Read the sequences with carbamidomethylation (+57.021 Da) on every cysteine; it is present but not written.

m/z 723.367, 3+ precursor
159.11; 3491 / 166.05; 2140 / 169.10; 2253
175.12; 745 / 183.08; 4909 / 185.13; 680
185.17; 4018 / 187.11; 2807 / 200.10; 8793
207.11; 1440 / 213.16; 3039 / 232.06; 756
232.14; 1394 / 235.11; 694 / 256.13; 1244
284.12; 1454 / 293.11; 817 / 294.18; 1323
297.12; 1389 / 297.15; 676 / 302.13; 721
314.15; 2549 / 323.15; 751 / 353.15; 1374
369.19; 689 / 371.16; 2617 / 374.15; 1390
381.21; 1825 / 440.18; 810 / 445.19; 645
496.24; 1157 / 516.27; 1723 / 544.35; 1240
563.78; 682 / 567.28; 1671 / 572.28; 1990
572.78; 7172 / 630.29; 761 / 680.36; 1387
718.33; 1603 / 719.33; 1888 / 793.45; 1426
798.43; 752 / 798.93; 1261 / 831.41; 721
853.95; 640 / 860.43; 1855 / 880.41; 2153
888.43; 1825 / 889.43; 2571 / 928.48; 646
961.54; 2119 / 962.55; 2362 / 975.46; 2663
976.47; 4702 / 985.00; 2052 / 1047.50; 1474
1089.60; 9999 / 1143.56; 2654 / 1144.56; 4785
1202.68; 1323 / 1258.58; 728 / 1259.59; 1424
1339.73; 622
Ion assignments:
m/z 294.18: y2 +FK
m/z 381.21: y3 +S
m/z 496.24: y4 +D
m/z 567.28: y5 +A
m/z 680.36: y6 +L
m/z 793.45: y7 +L
m/z 1089.60: y10 +PAQ
m/z 1202.68: y11 +L
m/z 1339.73: y12 +H
m/z 798.43: y15++ +AGQ
m/z 985.00: y18++ +NMQ
m/z 200.10: b2 +AQ
m/z 314.15: b3 +N
m/z 445.19: b4 +M
m/z 853.95: y16-NH3++
m/z 183.08: b2-NH3
m/z 297.12: b3-NH3
m/z 297.15: internal PAQ
m/z 323.15: internal GQH
m/z 374.15: internal QNM
m/z 798.93: y15++ M+1
First choice: AQNMQAGQHLPAQLLADSFK
Probability: 99%
Modified residues: none
Protein match: Transcriptional regulator, GntR family (Pden_3072, A1B6K9)
Taxon: Paracoccus denitrificans

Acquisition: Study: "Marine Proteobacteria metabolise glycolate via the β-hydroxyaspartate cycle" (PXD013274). The sample was taken from Paracoccus denitrificans PD1222. Protease: trypsin. Run on Q Exactive.